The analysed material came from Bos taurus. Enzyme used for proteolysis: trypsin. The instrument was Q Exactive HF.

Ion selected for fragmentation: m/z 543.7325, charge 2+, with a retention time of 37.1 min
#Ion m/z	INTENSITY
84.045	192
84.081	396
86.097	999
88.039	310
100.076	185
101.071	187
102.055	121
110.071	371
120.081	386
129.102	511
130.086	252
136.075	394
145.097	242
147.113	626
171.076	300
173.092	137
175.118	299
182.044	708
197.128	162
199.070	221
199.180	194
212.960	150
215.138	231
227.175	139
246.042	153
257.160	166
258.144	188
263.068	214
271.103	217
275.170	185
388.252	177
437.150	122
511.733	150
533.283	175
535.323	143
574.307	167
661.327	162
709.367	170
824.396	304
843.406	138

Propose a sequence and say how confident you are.
1. DM(ox)DC(pam)FLQK | 99%

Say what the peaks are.
86.097 is immonium L/I; 147.113 is y1; 129.102 is y1-H2O; 84.081 is immonium K-NH3; 120.081 is immonium F; 88.039 is a1; 824.396 is y6; 130.086 is y1-NH3; 199.070 is b2-CH4SO; 263.068 is b2; 84.045 is immonium Q-NH3; 258.144 is y2-NH3; 101.071 is immonium Q; 275.170 is y2; 388.252 is y3; 709.367 is y5; 257.160 is y2-H2O; 511.733 is parent-CH4SO^2; 535.323 is y4; 437.150 is internal DC(pam)F

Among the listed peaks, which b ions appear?
b2.

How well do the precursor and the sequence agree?
Calculated m/z 543.7334 implies an error of -1.6 ppm.